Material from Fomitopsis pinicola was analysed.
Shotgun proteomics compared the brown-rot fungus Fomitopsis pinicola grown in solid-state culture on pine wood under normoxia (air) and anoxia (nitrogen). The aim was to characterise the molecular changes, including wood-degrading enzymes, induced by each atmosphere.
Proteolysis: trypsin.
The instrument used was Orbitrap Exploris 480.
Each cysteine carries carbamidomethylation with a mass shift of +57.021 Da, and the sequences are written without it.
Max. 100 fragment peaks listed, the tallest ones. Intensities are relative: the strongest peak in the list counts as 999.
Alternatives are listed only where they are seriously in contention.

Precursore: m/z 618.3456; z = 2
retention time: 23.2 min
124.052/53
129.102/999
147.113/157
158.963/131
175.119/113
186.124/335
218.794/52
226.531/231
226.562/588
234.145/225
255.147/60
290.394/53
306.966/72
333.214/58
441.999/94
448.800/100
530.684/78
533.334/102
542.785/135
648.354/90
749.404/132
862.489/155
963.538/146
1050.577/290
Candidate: GKSTLTDSLVSK
Probability: 99%
Elemental formula: C52H94N14O20; Calculated mass: 1234.6769 Da; Mass error: -0.2 ppm; Cleavages seen: 9 of 11; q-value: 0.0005
Fragment annotation: y1-H2O (129.102) | y1 (147.113) | b2 (186.124) | y2 (234.145) | b3-H2O (255.147) | y3 (333.214) | y5 (533.334) | y6 (648.354) | y7 (749.404) | y8 (862.489) | y9 (963.538) | y10 (1050.577)